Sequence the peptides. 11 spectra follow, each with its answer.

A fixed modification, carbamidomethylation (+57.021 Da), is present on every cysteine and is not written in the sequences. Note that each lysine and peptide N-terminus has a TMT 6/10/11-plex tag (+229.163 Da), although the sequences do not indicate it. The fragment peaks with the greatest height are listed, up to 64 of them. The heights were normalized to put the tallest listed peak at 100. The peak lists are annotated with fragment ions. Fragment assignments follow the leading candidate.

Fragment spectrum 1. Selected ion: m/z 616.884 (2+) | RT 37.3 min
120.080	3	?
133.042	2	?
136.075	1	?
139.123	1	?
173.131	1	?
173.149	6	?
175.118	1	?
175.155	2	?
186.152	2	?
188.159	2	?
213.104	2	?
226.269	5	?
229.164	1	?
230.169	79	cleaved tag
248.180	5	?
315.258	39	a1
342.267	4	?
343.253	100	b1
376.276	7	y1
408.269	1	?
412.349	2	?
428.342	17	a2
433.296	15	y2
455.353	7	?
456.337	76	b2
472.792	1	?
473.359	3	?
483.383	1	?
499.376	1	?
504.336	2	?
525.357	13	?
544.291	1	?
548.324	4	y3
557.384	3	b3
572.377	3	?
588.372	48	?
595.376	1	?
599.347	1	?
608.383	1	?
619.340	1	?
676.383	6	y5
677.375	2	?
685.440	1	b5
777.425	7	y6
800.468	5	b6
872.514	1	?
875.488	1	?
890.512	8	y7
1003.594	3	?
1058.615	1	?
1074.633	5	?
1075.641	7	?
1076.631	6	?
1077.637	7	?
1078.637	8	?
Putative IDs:
#1 ILTGADGK - 0.99
Backbone bonds with an ion: 6 of 7 | Order not shown by the fragments: G4-A5

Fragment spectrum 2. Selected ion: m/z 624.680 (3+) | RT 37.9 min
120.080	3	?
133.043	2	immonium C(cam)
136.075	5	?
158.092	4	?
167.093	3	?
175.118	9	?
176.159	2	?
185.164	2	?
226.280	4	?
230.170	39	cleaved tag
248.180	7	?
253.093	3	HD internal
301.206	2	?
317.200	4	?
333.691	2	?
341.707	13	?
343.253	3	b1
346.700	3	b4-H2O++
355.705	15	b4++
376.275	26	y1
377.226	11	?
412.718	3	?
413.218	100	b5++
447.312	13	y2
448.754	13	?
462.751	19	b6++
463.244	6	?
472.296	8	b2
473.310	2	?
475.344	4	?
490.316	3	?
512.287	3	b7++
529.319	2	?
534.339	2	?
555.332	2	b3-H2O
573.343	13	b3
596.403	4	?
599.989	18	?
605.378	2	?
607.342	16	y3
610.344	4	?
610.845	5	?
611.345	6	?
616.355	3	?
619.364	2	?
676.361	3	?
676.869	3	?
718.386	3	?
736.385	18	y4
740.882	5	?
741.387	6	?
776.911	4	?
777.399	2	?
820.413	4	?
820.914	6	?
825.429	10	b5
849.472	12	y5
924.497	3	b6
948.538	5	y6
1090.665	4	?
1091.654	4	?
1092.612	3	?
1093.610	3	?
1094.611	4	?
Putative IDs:
#1 LETHDVVIECAK - 0.99
Backbone bonds with an ion: 11 of 11 | Order not shown by the fragments: none

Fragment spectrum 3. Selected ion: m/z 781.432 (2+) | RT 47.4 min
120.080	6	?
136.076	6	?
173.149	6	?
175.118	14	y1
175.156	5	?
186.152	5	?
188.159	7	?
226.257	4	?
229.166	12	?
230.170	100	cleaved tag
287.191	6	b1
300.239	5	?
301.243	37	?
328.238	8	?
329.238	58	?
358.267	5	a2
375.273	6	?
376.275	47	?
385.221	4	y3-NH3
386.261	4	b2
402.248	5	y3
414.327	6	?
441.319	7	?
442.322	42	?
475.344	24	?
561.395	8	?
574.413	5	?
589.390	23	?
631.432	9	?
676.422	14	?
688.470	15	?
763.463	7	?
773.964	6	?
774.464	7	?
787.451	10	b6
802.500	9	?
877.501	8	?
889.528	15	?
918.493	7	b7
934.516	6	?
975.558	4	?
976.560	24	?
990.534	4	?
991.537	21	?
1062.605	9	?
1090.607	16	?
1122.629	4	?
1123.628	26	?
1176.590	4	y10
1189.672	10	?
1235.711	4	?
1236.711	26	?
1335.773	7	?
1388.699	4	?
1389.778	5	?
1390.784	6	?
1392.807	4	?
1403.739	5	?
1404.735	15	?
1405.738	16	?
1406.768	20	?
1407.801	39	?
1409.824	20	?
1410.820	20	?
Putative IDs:
#1 GVNTSVMLENLR - 0.90
Backbone bonds with an ion: 6 of 11 | Order not shown by the fragments: N3-V6, L8-E9, N10-L11

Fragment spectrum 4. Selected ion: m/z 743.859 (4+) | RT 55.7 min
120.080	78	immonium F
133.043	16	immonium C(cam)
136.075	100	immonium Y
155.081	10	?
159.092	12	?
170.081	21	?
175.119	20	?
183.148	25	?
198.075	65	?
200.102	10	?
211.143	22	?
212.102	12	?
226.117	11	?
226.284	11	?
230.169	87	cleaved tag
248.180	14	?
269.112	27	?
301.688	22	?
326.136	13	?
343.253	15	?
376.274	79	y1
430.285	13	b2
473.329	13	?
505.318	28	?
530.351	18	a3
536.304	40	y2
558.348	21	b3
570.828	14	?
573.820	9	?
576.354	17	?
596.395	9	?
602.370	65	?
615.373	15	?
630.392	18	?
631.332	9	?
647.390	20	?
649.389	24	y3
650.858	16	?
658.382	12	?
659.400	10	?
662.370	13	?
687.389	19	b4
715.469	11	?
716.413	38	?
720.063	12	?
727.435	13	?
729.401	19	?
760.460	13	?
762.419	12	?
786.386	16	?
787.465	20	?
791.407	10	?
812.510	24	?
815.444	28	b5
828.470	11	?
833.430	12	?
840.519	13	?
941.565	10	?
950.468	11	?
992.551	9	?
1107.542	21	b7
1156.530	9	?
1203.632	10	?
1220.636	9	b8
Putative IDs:
#1 VTQEQYELYCEMGSTFQLCK - 0.90
Backbone bonds with an ion: 9 of 19 | Order not shown by the fragments: V1-T2, Y6-E7, Y9-Q17

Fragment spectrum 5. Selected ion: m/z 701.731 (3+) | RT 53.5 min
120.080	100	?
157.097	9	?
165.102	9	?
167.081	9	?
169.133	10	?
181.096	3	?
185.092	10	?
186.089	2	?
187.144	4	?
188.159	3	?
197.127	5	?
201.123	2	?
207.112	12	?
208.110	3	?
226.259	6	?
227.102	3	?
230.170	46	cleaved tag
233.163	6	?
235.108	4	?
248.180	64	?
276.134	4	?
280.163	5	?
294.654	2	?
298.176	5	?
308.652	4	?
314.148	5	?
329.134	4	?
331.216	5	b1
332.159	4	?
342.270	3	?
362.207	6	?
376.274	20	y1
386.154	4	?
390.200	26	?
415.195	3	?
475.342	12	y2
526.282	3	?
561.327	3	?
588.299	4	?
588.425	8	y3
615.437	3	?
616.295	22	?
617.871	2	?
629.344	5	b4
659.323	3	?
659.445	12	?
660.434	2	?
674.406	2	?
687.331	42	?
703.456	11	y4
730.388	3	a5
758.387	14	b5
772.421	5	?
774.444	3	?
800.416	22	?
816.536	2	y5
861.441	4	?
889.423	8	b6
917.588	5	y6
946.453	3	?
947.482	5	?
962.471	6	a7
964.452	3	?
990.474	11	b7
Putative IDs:
#1 TPSNEMTPVTIDLVK - 0.99
Backbone bonds with an ion: 11 of 14 | Order not shown by the fragments: P2-N4, P8-V9

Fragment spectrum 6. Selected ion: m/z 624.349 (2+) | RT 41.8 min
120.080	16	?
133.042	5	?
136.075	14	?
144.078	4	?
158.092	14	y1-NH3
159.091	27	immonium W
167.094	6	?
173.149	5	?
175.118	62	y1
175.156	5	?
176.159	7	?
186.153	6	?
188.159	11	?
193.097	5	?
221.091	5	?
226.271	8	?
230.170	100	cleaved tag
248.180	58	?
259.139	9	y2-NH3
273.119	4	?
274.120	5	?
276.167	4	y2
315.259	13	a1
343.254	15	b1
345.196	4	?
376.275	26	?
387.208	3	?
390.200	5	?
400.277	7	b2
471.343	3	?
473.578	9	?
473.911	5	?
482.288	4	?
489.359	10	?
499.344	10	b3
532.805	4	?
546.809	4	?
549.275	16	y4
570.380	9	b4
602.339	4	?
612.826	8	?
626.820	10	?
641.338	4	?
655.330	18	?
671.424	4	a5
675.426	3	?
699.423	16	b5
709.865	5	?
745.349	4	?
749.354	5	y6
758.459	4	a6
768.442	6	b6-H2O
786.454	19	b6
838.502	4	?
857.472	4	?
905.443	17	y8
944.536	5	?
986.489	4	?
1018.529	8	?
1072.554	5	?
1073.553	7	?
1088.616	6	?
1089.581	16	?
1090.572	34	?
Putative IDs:
#1 LGVAESWTR - 0.99
Backbone bonds with an ion: 8 of 8 | Order not shown by the fragments: none

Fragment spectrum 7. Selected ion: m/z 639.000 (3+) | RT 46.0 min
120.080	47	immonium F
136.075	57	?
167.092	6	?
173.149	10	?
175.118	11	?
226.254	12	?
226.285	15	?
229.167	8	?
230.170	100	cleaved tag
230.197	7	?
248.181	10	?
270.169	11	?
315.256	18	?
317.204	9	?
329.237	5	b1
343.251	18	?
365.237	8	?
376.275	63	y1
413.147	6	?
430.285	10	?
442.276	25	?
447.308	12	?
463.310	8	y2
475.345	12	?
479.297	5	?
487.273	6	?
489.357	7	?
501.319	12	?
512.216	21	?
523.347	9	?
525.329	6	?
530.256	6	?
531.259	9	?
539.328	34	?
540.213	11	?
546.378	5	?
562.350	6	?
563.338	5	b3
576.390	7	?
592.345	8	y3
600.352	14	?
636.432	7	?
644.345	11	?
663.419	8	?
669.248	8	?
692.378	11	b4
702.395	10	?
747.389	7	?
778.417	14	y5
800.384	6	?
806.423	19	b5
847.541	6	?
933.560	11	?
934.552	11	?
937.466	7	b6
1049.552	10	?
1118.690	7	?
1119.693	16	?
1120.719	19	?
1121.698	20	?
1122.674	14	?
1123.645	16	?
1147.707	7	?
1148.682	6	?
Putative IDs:
#1 VSFENMTVGEESK - 0.99
Backbone bonds with an ion: 9 of 12 | Order not shown by the fragments: S2-F3, T7-V8, G9-E10

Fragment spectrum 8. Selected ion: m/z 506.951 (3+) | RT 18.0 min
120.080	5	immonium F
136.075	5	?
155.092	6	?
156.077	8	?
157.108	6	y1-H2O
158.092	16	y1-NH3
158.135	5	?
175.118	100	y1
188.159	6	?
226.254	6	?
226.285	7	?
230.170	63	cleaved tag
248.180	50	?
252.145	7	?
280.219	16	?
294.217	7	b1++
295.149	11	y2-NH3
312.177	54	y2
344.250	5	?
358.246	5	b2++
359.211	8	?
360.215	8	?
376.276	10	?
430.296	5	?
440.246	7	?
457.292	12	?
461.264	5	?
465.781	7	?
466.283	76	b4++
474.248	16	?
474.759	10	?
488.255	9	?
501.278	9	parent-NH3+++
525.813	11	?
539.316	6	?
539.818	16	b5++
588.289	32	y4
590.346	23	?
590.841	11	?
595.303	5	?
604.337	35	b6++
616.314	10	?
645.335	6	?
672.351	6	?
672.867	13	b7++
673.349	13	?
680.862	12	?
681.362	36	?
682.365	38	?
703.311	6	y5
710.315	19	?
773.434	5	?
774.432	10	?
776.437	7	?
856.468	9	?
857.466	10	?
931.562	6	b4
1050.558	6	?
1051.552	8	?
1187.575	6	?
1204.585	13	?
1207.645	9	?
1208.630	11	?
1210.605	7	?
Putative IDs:
#1 KQTDFEHR - 0.99
Backbone bonds with an ion: 7 of 7 | Order not shown by the fragments: none

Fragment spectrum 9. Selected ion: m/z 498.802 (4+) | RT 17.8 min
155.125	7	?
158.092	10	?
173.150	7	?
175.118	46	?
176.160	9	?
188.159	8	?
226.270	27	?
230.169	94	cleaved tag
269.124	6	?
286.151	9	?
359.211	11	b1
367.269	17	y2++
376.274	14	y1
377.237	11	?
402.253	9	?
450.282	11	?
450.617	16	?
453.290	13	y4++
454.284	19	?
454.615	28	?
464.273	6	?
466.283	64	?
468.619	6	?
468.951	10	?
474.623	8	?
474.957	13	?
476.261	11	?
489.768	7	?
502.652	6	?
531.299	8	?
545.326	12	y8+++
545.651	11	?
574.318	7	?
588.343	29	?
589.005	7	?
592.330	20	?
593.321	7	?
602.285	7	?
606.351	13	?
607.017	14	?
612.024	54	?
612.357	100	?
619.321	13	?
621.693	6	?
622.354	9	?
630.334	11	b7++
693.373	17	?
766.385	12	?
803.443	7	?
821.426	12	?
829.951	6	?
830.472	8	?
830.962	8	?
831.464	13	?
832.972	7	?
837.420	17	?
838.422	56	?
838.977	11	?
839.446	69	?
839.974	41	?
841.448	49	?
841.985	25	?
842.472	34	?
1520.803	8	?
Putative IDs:
#1 EENQKGDKK - 0.90
Backbone bonds with an ion: 4 of 8 | Order not shown by the fragments: E2-K5, G6-D7

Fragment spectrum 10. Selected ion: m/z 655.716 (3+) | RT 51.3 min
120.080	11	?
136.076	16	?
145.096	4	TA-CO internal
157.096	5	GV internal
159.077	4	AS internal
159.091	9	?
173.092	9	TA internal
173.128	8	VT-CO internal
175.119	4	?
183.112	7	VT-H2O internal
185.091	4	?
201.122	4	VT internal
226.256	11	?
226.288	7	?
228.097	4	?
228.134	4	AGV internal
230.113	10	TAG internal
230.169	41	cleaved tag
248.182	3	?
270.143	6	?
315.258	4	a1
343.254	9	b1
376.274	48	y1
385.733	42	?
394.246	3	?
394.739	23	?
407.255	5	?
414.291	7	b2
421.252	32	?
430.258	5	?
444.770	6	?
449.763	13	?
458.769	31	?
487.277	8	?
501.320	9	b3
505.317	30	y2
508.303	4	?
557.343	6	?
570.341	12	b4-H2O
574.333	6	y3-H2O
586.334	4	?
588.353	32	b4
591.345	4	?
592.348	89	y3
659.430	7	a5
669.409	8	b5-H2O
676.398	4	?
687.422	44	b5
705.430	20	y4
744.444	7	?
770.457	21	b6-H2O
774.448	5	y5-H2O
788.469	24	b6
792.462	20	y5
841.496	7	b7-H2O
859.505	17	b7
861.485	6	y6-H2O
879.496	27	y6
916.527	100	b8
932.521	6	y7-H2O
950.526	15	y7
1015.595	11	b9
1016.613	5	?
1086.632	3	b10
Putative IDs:
#1 IASSVTAGVASSLSEK - 0.99
Backbone bonds with an ion: 15 of 15 | Order not shown by the fragments: none

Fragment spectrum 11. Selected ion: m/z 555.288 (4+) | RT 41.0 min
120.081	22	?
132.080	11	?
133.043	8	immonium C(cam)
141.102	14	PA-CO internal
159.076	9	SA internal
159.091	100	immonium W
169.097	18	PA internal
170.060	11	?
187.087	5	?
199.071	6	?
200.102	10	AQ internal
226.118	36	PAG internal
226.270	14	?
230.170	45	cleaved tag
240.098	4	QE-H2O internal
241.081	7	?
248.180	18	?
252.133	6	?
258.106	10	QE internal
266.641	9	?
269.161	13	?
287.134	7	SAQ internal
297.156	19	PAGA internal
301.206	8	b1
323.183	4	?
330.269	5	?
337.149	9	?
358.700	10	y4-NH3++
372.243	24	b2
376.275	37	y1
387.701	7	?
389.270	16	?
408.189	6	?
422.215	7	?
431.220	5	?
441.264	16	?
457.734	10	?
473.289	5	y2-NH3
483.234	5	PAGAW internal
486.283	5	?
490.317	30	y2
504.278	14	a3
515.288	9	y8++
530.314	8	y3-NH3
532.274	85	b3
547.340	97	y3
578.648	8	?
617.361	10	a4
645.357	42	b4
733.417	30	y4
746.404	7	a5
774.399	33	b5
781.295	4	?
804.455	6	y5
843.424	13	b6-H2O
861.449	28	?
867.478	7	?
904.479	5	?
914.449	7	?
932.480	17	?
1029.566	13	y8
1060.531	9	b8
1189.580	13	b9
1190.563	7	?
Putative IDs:
#1 AACLESAQEPAGAWGNK - 0.99
Backbone bonds with an ion: 12 of 16 | Order not shown by the fragments: S6-Q8, P10-G12

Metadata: The material is from Homo sapiens. The sample: strain: SaOS-2; material: osteosarcoma cells; tmt mix: MST4 overexpression and empty vector control, three replicates each. enzyme=trypsin. Precursors were fragmented using HCD; instrument: Orbitrap Fusion.